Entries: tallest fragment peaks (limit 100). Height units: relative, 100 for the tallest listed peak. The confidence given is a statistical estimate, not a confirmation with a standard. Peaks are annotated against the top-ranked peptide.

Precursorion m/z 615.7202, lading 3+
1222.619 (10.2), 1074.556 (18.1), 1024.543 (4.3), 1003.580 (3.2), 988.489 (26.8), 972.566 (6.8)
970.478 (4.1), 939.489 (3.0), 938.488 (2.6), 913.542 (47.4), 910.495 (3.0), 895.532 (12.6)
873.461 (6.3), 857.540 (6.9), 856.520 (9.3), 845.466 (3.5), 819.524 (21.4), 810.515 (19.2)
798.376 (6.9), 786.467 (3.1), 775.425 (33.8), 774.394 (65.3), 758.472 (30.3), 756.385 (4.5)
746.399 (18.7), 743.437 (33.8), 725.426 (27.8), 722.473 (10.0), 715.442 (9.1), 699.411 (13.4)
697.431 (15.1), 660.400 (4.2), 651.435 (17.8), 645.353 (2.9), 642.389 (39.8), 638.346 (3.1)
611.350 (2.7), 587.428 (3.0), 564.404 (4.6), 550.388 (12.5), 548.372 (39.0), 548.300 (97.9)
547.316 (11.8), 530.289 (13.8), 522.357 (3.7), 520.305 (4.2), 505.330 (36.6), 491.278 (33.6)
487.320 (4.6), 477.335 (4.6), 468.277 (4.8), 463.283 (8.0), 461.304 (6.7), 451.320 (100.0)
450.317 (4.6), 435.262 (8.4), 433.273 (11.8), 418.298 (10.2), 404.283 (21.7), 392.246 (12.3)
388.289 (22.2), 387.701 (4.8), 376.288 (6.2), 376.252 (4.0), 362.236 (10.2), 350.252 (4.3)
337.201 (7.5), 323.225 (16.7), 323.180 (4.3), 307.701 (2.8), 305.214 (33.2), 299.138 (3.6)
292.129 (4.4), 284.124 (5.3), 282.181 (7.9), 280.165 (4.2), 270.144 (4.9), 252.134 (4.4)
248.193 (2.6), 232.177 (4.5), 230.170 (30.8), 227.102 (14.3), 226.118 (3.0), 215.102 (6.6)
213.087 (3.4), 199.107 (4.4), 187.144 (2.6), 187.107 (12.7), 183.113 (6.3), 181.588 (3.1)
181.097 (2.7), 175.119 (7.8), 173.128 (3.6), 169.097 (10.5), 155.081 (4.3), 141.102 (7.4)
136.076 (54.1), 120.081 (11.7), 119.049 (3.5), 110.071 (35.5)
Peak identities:
  451.32 y1
  913.54 b6
  642.39 b3
  505.33 b2
  110.07 immonium H
  743.44 b4
  305.21 whole tag
  725.43 b4-H2O
  819.52 y5
  651.44 y3
  895.53 b6-H2O
  550.39 y2
  392.25 b1
  722.47 y4
  856.52 b5
  715.44 a4
  282.18 int LPA
  270.14 int PAT
  487.32 b2-H2O
  477.34 a2
  252.13 int PAT-H2O
Best match: (+304.21)-SIHTLGLPATVK(+304.21) - 0.99
Monoisotopic mass: 1844.1381 Da
Precursor error: +0.4 ppm
Matched intensity: 35%
Bond coverage: 11 of 11
Residues whose order the peaks leave open: none

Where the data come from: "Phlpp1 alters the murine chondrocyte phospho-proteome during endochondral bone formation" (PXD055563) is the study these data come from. The biological source of the sample is Mus musculus. Sample conditions: material: chondrocytes; extract: total protein (unenriched); fraction: 07. Cleaved with trypsin. Instrument of acquisition: Orbitrap Fusion Lumos.